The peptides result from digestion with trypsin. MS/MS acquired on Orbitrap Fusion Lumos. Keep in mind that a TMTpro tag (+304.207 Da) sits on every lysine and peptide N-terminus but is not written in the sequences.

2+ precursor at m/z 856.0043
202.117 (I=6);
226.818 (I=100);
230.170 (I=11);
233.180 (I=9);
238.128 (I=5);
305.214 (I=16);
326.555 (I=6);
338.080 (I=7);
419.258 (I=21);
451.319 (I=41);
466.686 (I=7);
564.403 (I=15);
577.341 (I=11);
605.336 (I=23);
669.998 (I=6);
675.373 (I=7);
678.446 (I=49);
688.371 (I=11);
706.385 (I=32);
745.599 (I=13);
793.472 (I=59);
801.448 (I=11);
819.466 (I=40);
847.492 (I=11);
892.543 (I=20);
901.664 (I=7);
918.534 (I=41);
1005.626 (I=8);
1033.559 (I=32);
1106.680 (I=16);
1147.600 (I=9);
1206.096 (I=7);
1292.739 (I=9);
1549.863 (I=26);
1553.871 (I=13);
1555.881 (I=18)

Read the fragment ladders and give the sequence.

Precursor record: m/z 856.0043 | charge 2+ | neutral mass 1709.994 Da.

y series, read from the C-terminus, starting from water plus a proton (19.018):
y1 451.319: +432.301 = K(+304.21)
y2 564.403: +113.084 = L/I
y3 678.446: +114.043 = N
y4 793.472: +115.026 = tentatively D
y5 892.543: +99.071 = V
y6 1005.626: +113.083 = L/I
y7 1106.680: +101.054 = T
Remainder from the last y ion to MH+: 604.32 = possibly H + Y, or N + W, after taking off the terminal +304.21

b ladder as read from the N-terminus, with a proton (1.007) as the base:
b1 419.258: +418.251 = N with the terminal +304.21
b2 605.336: +186.078 = W
b3 706.385: +101.049 = T
b4 819.466: +113.081 = L/I
b5 918.534: +99.068 = V
b6 1033.559: +115.025 = tentatively D
b7 1147.600: +114.041 = N
The last b ion falls 545.39 short of MH+ minus water, which corresponds to possibly K(+304.21) + L/I

The steps fix NWTLV[115.025]NLK, where a mass stands for residues that they leave open. Any L could be I.

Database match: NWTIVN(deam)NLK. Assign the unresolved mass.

The gap of 115.025 is N(deam), calculated 115.027.
Peptide mass: 1709.996 Da (calculated).

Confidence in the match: 0.99
Fragment assignments: 305.214 -> whole tag, 419.258 -> b1, 451.319 -> y1, 564.403 -> y2, 577.341 -> a2, 605.336 -> b2, 678.446 -> y3, 688.371 -> b3-H2O, 706.385 -> b3, 793.472 -> y4, 819.466 -> b4, 847.492 -> prec-NH3 2+, 892.543 -> y5, 918.534 -> b5, 1005.626 -> y6, 1033.559 -> b6, 1106.680 -> y7, 1147.600 -> b7, 1292.739 -> y8